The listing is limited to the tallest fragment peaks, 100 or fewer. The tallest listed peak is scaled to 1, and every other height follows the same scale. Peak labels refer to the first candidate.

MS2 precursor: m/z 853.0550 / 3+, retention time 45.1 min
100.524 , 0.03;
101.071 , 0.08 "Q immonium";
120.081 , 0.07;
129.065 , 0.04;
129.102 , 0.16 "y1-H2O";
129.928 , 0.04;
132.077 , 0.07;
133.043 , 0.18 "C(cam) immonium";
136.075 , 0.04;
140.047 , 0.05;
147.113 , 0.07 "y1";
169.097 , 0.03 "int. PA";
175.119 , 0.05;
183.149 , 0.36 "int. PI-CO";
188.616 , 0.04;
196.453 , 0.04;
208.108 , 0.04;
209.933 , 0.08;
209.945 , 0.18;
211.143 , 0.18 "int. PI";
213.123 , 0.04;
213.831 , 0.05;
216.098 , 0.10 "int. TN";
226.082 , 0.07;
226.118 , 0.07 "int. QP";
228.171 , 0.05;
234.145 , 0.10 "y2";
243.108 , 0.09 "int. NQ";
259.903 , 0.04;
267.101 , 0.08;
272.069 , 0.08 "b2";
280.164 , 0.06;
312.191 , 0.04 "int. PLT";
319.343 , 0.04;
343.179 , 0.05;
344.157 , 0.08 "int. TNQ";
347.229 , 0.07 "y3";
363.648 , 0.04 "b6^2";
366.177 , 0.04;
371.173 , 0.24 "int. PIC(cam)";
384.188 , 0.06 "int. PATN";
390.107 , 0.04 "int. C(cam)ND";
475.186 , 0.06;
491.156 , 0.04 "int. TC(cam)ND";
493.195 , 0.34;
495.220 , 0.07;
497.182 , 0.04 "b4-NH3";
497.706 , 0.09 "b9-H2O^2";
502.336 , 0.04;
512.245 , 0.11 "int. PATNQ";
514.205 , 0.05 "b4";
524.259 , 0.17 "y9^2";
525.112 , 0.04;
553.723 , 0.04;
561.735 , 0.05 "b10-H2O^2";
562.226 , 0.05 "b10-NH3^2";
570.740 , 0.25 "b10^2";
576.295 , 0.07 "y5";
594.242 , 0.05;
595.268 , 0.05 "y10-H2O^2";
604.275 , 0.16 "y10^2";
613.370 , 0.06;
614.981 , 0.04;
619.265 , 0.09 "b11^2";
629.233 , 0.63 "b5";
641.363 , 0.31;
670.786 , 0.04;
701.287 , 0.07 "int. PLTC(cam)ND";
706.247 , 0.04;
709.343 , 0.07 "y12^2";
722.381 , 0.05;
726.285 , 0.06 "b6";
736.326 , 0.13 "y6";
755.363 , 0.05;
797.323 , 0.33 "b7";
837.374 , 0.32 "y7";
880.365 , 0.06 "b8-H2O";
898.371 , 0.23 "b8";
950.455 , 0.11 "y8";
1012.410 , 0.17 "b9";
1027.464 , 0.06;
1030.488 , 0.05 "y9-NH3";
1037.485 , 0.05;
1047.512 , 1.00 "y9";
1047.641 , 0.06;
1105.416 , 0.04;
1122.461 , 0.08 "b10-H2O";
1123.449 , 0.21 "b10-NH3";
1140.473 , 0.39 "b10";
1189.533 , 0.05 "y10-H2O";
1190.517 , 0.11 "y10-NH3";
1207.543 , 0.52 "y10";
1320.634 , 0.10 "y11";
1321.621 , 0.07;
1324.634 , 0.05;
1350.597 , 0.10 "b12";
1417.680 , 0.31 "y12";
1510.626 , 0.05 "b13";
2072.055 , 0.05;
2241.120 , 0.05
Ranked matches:
1. (pyro)-QC(cam)NKDPATNQPIC(cam)PLTC(cam)NDLSK - 99%
PTMs: cyclisation to pyroglutamate on the N-terminus, carbamidomethylation on C2, carbamidomethylation on C13 and carbamidomethylation on C17 | Explained intensity: 74% | Bonds covered: 18 of 21 | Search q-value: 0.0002 | Protein: Mucin-5AC-like (LOC116293413, A0A6P8HLS4) | Protein positions: 1206-1227

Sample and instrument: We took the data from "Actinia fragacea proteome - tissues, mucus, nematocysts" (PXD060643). Species of origin: Actinia fragacea. Sample conditions: extract: SDT buffer protein extract, trypsin digest. Digestion of the proteins employed trypsin. The data come from Q Exactive HF.